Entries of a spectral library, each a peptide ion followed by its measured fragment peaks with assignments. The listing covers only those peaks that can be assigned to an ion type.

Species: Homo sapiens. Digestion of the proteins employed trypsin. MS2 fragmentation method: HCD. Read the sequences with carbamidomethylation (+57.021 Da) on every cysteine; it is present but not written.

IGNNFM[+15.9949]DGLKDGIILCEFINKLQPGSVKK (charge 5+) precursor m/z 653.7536
  101.0715; 12 <imm Q>
  102.0553; 14 <imm E>
  120.0809; 67 <imm F>
  129.1023; 35 <y1-H2O>
  133.0430; 37 <imm C(cam)>
  143.1179; 12 <a2>
  147.1131; 14 <y1>
  171.1129; 19 <b2>
  226.1184; 14 <QP internal>
  290.0802; 15 <CE internal>
  308.1952; 20 <y6++>
  549.8370; 23 <y10++>
  597.3776; 14 <y6-H2O>
  606.3802; 49 <y11++>
  615.3833; 100 <y6>
  639.7931; 15 <b12++>
  679.9119; 68 <y12++>
  687.8236; 15 <b13-NH3++>
  696.3335; 44 <b13++>
  726.4235; 15 <y7-NH3>
  735.4337; 15 <y13-H2O++>
  744.4383; 76 <y13++>
  752.8773; 39 <b14++>
  809.4274; 20 <b15++>
  824.4492; 93 <y14++>
  856.5326; 12 <y8>
  858.1416; 28 <y23+++>
  880.9936; 23 <y15++>
  978.4313; 16 <b9>
Certainty: 0.99

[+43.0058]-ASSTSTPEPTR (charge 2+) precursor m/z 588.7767
  184.0716; 9 <b2-H2O>
  202.0819; 14 <b2>
  271.1027; 27 <b3-H2O>
  289.1134; 5 <b3>
  300.1608; 4 <y5++>
  341.6781; 3 <y6-H2O++>
  350.6828; 2 <y6++>
  356.1905; 4 <y3-NH3>
  372.1501; 27 <b4-H2O>
  373.2182; 22 <y3>
  390.1624; 3 <b4>
  459.1827; 7 <b5-H2O>
  502.2592; 3 <y4>
  560.2283; 3 <b6-H2O>
  582.2863; 3 <y5-NH3>
  599.3130; 100 <y5>
  700.3610; 30 <y6>
  769.3767; 2 <y7-H2O>
  787.3919; 57 <y7>
  888.4393; 26 <y8>
  975.4702; 13 <y9>
  1062.5023; 15 <y10>
Certainty: 0.99

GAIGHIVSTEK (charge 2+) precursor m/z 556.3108
  101.0712; 47 <a2>
  102.0553; 23 <imm E>
  110.0715; 59 <imm H>
  129.0659; 27 <b2>
  129.1023; 100 <y1-H2O>
  130.0862; 73 <y1-NH3>
  143.1178; 32 <IG-CO internal>
  147.1128; 97 <y1>
  157.1333; 16 <AI-CO internal>
  167.0927; 15 <GH-CO internal>
  171.1126; 21 <IG internal>
  185.1277; 26 <AI internal>
  195.0888; 45 <GH internal>
  251.1498; 17 <HI internal>
  258.1443; 35 <y2-H2O>
  276.1555; 22 <y2>
  308.1716; 46 <IGH internal>
  377.2011; 16 <y3>
  407.2277; 59 <y7++>
  408.2362; 35 <a5>
  435.7372; 50 <y8++>
  436.2336; 71 <b5>
  446.2238; 56 <y4-H2O>
  464.2349; 45 <y4>
  492.2800; 37 <y9++>
  549.3142; 43 <b6>
  563.3042; 55 <y5>
  648.3838; 23 <b7>
  676.3878; 56 <y6>
  813.4494; 29 <y7>
  870.4680; 71 <y8>
Certainty: 0.99

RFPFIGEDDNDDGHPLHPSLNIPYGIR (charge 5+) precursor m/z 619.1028
  110.0703; 8 <imm H>
  120.0800; 8 <imm F>
  159.0764; 5 <GE-CO internal>
  187.0689; 10 <GE internal>
  304.1747; 15 <b2>
  508.2881; 6 <y4>
  520.3032; 13 <a4>
  548.2933; 100 <b4>
  565.3178; 16 <y10++>
  605.3379; 37 <y5>
  661.3765; 15 <b5>
  718.3987; 13 <b6>
  738.9100; 20 <y13++>
  749.0219; 12 <y20+++>
  792.0381; 19 <b21+++>
  811.0416; 29 <y22+++>
  832.4539; 9 <y7>
  950.9804; 6 <y17++>
  1129.6249; 21 <y10>
Certainty: 0.99